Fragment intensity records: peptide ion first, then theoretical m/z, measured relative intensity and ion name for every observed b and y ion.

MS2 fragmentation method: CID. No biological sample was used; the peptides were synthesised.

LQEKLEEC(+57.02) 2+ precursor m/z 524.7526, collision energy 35
807.355/1.00 <y6+>
870.457/0.40 <b7+>
242.150/0.33 <b2+>
741.414/0.26 <b6+>
678.313/0.25 <y5+>
179.048/0.23 <y1+>
468.211/0.22 <y7++>
308.091/0.14 <y2+>
371.193/0.13 <b3+>
612.372/0.11 <b5+>
435.732/0.08 <b7++>
499.287/0.06 <b4+>
550.218/0.06 <y4+>
437.134/0.05 <y3+>
250.147/0.04 <b4++>
306.689/0.02 <b5++>
935.414/0.02 <y7+>
404.181/0.01 <y6++>

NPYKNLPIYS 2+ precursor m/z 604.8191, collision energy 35
552.298/1.00 <b9++>
940.525/0.47 <b8+>
479.250/0.37 <y4+>
730.388/0.36 <b6+>
547.798/0.34 <y9++>
499.271/0.31 <y8++>
269.113/0.21 <y2+>
470.766/0.17 <b8++>
834.472/0.07 <y7+>
997.535/0.06 <y8+>
375.166/0.04 <b3+>
503.261/0.04 <b4+>
212.103/0.02 <b2+>
414.224/0.02 <b7++>
592.334/0.02 <y5+>
617.304/0.02 <b5+>
706.377/0.02 <y6+>
827.441/0.02 <b7+>

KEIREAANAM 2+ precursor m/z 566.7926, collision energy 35
492.267/1.00 <b9++>
456.749/0.35 <b8++>
1004.483/0.21 <y9+>
798.447/0.17 <b7+>
875.440/0.16 <y8+>
727.410/0.12 <b6+>
912.490/0.09 <b8+>
221.095/0.07 <y2+>
399.727/0.06 <b7++>
656.373/0.06 <b5+>
983.527/0.06 <b9+>
527.330/0.05 <b4+>
762.356/0.04 <y7+>
335.138/0.03 <y3+>
371.229/0.03 <b3+>
502.745/0.03 <y9++>
258.145/0.02 <b2+>
364.208/0.02 <b6++>
406.175/0.02 <y4+>
438.224/0.02 <y8++>
328.690/0.01 <b5++>
477.213/0.01 <y5+>

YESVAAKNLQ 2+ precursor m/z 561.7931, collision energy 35
830.473/1.00 <y8+>
644.373/0.88 <y6+>
976.510/0.56 <b9+>
573.336/0.47 <y5+>
293.113/0.45 <b2+>
502.298/0.27 <y4+>
743.441/0.22 <y7+>
550.251/0.21 <b5+>
380.145/0.15 <b3+>
479.214/0.12 <b4+>
621.288/0.09 <b6+>
863.426/0.08 <b8+>
480.261/0.06 <y9++>
959.516/0.06 <y9+>
260.160/0.05 <y2+>
488.759/0.05 <b9++>
749.383/0.05 <b7+>
374.203/0.03 <y3+>
415.740/0.02 <y8++>
432.217/0.02 <b8++>

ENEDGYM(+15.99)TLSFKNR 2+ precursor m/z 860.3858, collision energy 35
616.808/1.00 <y10++>
651.357/0.85 <y5+>
795.865/0.44 <y13++>
1232.609/0.44 <y10+>
564.325/0.33 <y4+>
674.322/0.30 <y11++>
764.441/0.30 <y6+>
1012.524/0.30 <y8+>
865.489/0.22 <y7+>
417.257/0.19 <y3+>
289.162/0.11 <y2+>
738.843/0.11 <y12++>
1069.414/0.07 <b9+>
1175.588/0.07 <y9+>
1347.636/0.07 <y11+>
488.162/0.04 <b4+>
708.247/0.04 <b6+>

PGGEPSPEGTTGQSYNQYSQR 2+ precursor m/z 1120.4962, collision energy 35
950.427/1.00 <y17++>
858.385/0.51 <y15++>
1489.667/0.46 <y13+>
1045.470/0.36 <y8+>
1715.762/0.34 <y15+>
1230.550/0.31 <y10+>
1331.597/0.22 <y11+>
795.374/0.17 <y6+>
958.438/0.15 <y7+>
681.331/0.13 <y5+>
553.273/0.12 <y4+>
751.326/0.12 <b8+>
1899.847/0.12 <y17+>
1173.528/0.10 <y9+>
1195.523/0.10 <b13+>
341.146/0.09 <b4+>
525.230/0.09 <b6+>
1432.645/0.08 <y12+>
390.210/0.07 <y3+>
1043.459/0.07 <y19++>
1067.464/0.06 <b12+>
1282.555/0.05 <b14+>
1850.783/0.05 <b18+>
745.337/0.04 <y13++>
1559.661/0.04 <b16+>
1618.709/0.04 <y14+>
1687.719/0.04 <b17+>
438.198/0.03 <b5+>
808.347/0.03 <b9+>
909.395/0.03 <b10+>
1010.443/0.03 <b11+>
1071.970/0.03 <y20++>
1445.618/0.03 <b15+>
1014.948/0.02 <y18++>
622.283/0.01 <b7+>
1802.794/0.01 <y16+>

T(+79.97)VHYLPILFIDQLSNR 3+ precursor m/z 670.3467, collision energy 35
376.194/1.00 <y3+>
817.423/0.81 <b13++>
639.338/0.77 <b10++>
732.363/0.73 <y6+>
489.278/0.47 <y4+>
582.796/0.39 <b9++>
581.212/0.35 <b4+>
617.337/0.33 <y5+>
760.881/0.32 <b12++>
658.372/0.30 <y11++>
1017.517/0.28 <b8+>
845.448/0.24 <y7+>
509.262/0.21 <b8++>
1164.585/0.21 <b9+>
860.939/0.17 <b14++>
992.516/0.17 <y8+>
904.433/0.16 <b7+>
496.762/0.15 <y8++>
609.846/0.15 <y10++>
289.162/0.14 <y2+>
553.304/0.13 <y9++>
714.914/0.13 <y12++>
423.227/0.11 <y7++>
694.296/0.10 <b5+>
696.852/0.09 <b11++>
796.446/0.08 <y13++>
347.652/0.05 <b5++>
452.720/0.05 <b7++>
917.961/0.05 <b15++>
791.349/0.04 <b6+>
864.975/0.04 <y14++>
366.685/0.03 <y6++>
418.149/0.03 <b3+>
291.110/0.02 <b4++>
309.172/0.02 <y5++>
914.509/0.02 <y15++>
1277.669/0.02 <b10+>
245.143/0.01 <y4++>
281.090/0.01 <b2+>
1105.600/0.01 <y9+>

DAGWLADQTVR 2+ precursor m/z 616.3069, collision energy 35
802.442/1.00 <y7+>
689.358/0.92 <y6+>
543.256/0.49 <b5+>
430.172/0.39 <b4+>
523.275/0.23 <y9++>
401.725/0.22 <y7++>
503.294/0.17 <y4+>
494.764/0.11 <y8++>
244.093/0.09 <b3+>
375.235/0.09 <y3+>
558.793/0.08 <y10++>
274.187/0.06 <y2+>
729.320/0.06 <b7+>
857.379/0.06 <b8+>
958.427/0.06 <b9+>
1057.495/0.06 <b10+>
1045.542/0.04 <y9+>
988.521/0.03 <y8+>
175.119/0.01 <y1+>
187.071/0.01 <b2+>

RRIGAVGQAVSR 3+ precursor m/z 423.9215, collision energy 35
455.272/1.00 <b9++>
432.257/0.74 <y4+>
548.323/0.63 <b11++>
617.337/0.63 <y6+>
504.807/0.55 <b10++>
361.219/0.38 <y3+>
557.328/0.38 <y11++>
175.119/0.32 <y1+>
313.210/0.31 <b2+>
355.725/0.28 <b7++>
262.151/0.25 <y2+>
560.315/0.17 <y5+>
277.680/0.15 <b5++>
157.108/0.09 <b2++>
327.214/0.09 <b6++>
716.405/0.09 <y7+>
242.161/0.08 <b4++>
957.548/0.06 <y10+>
483.315/0.05 <b4+>
844.464/0.05 <y9+>
554.352/0.03 <b5+>
710.442/0.03 <b7+>
213.650/0.02 <b3++>
280.661/0.02 <y5++>
653.421/0.02 <b6+>
787.442/0.02 <y8+>

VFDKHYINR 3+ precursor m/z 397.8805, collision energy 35
473.249/1.00 <y7++>
546.783/0.76 <y8++>
351.688/0.21 <y5++>
415.735/0.21 <y6++>
509.261/0.15 <b8++>
565.309/0.14 <y4+>
175.119/0.09 <y1+>
247.144/0.09 <b2+>
289.162/0.09 <y2+>
362.171/0.09 <b3+>
702.368/0.09 <y5+>
283.158/0.08 <y4++>
490.266/0.06 <b4+>
314.166/0.05 <b5++>
402.246/0.04 <y3+>
452.240/0.03 <b7++>
245.637/0.02 <b4++>
627.325/0.02 <b5+>